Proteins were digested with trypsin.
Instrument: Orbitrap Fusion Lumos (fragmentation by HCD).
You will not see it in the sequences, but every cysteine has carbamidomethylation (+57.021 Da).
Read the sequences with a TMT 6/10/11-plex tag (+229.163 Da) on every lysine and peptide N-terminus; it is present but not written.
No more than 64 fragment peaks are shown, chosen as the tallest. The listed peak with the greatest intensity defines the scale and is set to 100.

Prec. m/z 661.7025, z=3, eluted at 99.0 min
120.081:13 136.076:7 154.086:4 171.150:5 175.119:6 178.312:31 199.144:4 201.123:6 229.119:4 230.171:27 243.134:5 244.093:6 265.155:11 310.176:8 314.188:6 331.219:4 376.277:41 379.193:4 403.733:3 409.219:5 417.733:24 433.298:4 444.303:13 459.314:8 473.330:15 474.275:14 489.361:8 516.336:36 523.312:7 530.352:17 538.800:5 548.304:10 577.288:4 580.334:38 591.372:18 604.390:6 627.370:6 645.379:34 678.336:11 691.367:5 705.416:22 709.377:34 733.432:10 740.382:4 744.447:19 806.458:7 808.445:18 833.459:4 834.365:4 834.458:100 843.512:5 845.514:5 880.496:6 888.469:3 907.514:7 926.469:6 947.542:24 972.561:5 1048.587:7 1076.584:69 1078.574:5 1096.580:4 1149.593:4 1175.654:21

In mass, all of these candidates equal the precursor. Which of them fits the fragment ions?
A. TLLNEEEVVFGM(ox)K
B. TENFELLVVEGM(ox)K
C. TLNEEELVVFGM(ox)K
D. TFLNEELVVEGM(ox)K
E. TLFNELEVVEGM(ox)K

The answer is TLFNELEVVEGM(ox)K, option E. The matched b and y ions number 5 for A, 9 for B, 5 for C, 12 for D and 14 for E.

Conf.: high, 99%
Ion assignments: 120.081 F immonium, 171.150 VV-CO internal, 199.144 VV internal, 201.123 EV-CO internal, 229.119 EV internal, 230.171 intact tag, 243.134 EL internal, 244.093 NE internal, 331.219 b1, 376.277 y1, 444.303 b2, 459.314 y2-CH4SO, 516.336 y3-CH4SO, 523.312 y2, 580.334 y3, 591.372 b3, 645.379 y4-CH4SO, 691.367 y4-H2O, 705.416 b4, 709.377 y4, 744.447 y5-CH4SO, 806.458 a5, 808.445 y5, 834.458 b5, 843.512 y6-CH4SO, 907.514 y6, 947.542 b6, 972.561 y7-CH4SO, 1048.587 a7, 1076.584 b7, 1175.654 b8